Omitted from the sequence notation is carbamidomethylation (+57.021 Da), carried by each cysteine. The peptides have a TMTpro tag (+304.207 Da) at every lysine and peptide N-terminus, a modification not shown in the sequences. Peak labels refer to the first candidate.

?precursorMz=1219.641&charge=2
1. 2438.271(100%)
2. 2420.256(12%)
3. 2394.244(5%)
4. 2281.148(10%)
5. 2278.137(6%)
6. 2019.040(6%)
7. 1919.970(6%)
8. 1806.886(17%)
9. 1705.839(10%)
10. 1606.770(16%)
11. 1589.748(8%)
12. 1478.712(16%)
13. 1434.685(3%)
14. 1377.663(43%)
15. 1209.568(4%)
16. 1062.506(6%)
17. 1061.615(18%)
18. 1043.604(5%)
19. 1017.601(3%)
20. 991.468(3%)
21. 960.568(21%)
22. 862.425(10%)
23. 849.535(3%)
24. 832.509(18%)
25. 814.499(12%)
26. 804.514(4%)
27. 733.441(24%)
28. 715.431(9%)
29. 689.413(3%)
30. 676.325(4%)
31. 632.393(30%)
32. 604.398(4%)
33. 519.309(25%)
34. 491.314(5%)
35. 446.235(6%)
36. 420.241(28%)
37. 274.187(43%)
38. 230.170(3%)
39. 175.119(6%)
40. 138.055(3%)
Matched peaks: y(1) at 175.119; y(2) at 274.187; y(4) at 446.235; y(6) at 676.325; y(8) at 862.425; y(9) at 991.468; y(10) at 1062.506; y(11) at 1209.568; y(13) at 1377.663; y(14) at 1478.712; y(15) at 1606.770; y(16) at 1705.839; y(17) at 1806.886; y(18) at 1919.970; y(19) at 2019.040; b(1) at 420.241; b(2) at 519.309; b(3) at 632.393; b(4) at 733.441; b(5) at 832.509; b(6) at 960.568; b(7) at 1061.615; y(15)-NH3 at 1589.748; b(4)-H2O at 715.431; b(5)-H2O at 814.499; b(7)-H2O at 1043.604; a(2) at 491.314; a(3) at 604.398; a(5) at 804.514; p at 2438.271
Peptide matches:
1. DVITVQTPAFAESVTEGDVR	99%
Calculated mass: 2437.2661 Da
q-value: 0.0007
Source protein: Dihydrolipoyllysine-residue succinyltransferase component of 2-oxoglutarate dehydrogenase complex, mitochondrial (Dlst, Q01205)
Organism: Rattus norvegicus
Measured neutral mass: 2437.267 Da
Cleavage: one end was not made by the enzyme
Order not shown by the fragments: P8-A9, S13-V14, T15-E16, G17-D18

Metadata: Organism of origin: Rattus norvegicus. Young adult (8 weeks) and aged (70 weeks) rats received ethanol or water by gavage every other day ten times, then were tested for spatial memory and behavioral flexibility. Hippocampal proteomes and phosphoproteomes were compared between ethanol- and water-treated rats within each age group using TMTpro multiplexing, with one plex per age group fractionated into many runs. The digest was prepared with trypsin. Data were collected on Q Exactive HF.